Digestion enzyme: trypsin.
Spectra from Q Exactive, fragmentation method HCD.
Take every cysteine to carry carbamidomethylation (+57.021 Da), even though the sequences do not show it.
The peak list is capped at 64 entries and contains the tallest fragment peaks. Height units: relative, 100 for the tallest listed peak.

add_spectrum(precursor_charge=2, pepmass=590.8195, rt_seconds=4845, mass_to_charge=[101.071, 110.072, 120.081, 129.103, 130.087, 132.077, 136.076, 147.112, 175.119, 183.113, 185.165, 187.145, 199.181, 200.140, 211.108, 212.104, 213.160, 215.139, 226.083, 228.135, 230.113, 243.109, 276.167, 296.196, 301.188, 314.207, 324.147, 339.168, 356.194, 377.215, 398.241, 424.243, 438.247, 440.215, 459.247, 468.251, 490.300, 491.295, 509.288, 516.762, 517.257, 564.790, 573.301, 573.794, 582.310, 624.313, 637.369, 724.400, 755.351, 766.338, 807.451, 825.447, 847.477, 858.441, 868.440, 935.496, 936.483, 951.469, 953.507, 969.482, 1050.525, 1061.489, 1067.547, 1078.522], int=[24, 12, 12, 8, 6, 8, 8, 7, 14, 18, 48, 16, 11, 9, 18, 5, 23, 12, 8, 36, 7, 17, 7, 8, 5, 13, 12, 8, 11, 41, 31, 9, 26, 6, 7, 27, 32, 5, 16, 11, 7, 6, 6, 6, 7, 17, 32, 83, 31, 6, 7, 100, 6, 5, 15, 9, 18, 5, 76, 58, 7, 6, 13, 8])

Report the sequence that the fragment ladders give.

The neutral mass is 1179.624 Da for the 2+ precursor at m/z 590.8195.

We read the y series from the C-terminus, starting from water plus a proton (19.018):
y1 175.119: +156.101 = R
y2 276.167: +101.048 = T
y3 377.215: +101.048 = T
y4 490.300: +113.085 = L/I
y5 637.369: +147.069 = F
y6 724.400: +87.031 = S
y7 825.447: +101.047 = T
y8 953.507: +128.060 = Q
y9 1067.547: +114.040 = N
Last y ion to MH+: 113.08 = L/I

In the b series, reading runs from the N-terminus and begins at a proton (1.007):
b2 228.135: +227.128 = possibly A + R, or L/I + N, or Q + V
b3 356.194: +128.059 = Q

Result: LNQTSFITTR, 1179.625 Da (calculated). The masses do not tell L from I, so that choice is not read from the ladders.

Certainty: firm, 99%
Matched peaks: 101.071 [imm. Q] | 120.081 [imm. F] | 175.119 [y1] | 187.145 [int. IT-28] | 200.140 [a2] | 211.108 [b2-17] | 212.104 [int. QT-18] | 215.139 [int. IT] | 228.135 [b2] | 230.113 [int. QT] | 243.109 [int. NQ] | 276.167 [y2] | 339.168 [b3-17] | 356.194 [b3] | 377.215 [y3] | 440.215 [b4-17] | 468.251 [y8-18^2] | 490.300 [y4] | 582.310 [parent-17^2] | 637.369 [y5] | 724.400 [y6] | 825.447 [y7] | 935.496 [y8-18] | 936.483 [y8-17] | 953.507 [y8] | 1050.525 [y9-17] | 1067.547 [y9]